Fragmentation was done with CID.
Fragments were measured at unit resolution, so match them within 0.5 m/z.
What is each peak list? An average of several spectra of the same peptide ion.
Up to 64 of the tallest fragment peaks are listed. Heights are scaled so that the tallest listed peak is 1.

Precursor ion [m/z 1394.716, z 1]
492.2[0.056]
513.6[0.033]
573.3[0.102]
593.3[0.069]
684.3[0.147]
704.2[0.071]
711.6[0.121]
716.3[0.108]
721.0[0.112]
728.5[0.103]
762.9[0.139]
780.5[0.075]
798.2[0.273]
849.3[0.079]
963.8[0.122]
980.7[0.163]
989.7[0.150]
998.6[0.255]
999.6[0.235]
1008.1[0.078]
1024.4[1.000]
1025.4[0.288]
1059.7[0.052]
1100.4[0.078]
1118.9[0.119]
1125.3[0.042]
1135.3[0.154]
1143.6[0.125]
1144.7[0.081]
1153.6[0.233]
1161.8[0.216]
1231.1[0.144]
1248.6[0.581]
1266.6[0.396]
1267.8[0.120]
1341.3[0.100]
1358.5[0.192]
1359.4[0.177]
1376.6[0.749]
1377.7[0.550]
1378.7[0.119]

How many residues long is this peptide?
Residue count: 12.

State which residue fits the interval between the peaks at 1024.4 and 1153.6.
Here the gap is 129.2, a match for glutamate (E) with its residue mass of 129.0.

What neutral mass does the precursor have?
The value is 1393.709 Da, the product of (m/z − 1.00728) and 1.

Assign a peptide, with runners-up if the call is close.
LKEPENSSIYSK
Estimated confidence: 0.99

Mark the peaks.
m/z 1024.4: y9
m/z 1376.6: precursor-18
m/z 1248.6: b11
m/z 1025.4: y9 isotope
m/z 798.2: b7 or y7
m/z 998.6: b9
m/z 1153.6: y10
m/z 684.3: y6
m/z 1143.6: b10-18
m/z 1144.7: b10-18 isotope

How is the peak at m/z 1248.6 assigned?
mz=1248.6; ion=b11; description=the first 11 residues (LKEPENSSIYS), charge 1+

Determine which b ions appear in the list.
b9 and b11.